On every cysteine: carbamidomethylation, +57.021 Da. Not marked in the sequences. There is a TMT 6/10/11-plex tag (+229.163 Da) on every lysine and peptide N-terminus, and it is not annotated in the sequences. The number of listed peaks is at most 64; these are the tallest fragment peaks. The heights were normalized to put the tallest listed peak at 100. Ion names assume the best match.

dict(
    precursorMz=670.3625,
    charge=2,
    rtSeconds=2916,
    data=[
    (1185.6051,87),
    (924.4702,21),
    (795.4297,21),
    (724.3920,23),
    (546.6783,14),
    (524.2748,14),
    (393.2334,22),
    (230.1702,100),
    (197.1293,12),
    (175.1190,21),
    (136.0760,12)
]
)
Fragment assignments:
| m/z | ion |
|---|---|
| 175.1190 | y1 +R |
| 393.2334 | b1 +Y |
| 524.2748 | b2 +M |
| 724.3920 | b4 +SL |
| 795.4297 | b5 +A |
| 924.4702 | b6 +E |
| 136.0760 | immonium Y |
| 230.1702 | tag ion |
Top candidate: YMSLAEQLR (very high)
Mods: only the fixed ones | Elemental formula: C56[13C]4H99N14[15N]O17S | Calculated monoisotopic mass: 1338.7169 Da | Precursor mass error: -4.8 ppm | Explained intensity: 68% | Cleavages seen: 6 of 8 | Protein's organism: Danio rerio

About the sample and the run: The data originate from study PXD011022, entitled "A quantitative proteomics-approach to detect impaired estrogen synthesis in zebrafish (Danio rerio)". Sample: Danio rerio. Sample conditions: material: liver; time: 21 days exposure. Protease used: trypsin. The data come from Q Exactive.